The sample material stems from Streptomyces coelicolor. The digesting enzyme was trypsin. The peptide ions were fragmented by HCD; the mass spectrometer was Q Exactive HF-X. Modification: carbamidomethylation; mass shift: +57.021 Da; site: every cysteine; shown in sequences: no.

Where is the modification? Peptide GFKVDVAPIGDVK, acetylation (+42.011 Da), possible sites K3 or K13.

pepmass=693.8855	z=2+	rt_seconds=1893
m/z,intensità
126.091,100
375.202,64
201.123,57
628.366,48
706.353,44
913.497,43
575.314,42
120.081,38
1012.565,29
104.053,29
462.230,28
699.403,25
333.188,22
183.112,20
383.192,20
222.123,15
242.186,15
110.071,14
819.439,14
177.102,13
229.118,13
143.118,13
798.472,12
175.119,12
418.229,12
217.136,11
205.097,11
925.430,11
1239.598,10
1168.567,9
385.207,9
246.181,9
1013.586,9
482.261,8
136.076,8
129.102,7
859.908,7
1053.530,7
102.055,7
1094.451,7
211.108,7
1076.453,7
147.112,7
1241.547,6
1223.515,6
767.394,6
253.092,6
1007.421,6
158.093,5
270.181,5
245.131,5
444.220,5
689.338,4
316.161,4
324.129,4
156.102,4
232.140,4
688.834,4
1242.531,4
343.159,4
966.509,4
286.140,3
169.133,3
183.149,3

The ions b3 at 375.202, y6 at 628.366 and y9 at 913.497 fit K3 and not K13. Result: site K3, GFK[Acetyl]VDVAPIGDVK.

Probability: 99%
Assigned peaks:
mz,ion
126.091,imm. K(ac)-NH3
375.202,b3
628.366,y6
913.497,y9
120.081,imm. F
1012.565,y10
699.403,y7
383.192,internal-DVAP
177.102,a2
143.118,imm. K(ac)
798.472,y8
418.229,y4
205.097,b2
385.207,internal-K[Acetyl]VD
246.181,y2
482.261,internal-PIGDV
129.102,y1-H2O
147.112,y1
286.140,internal-DVA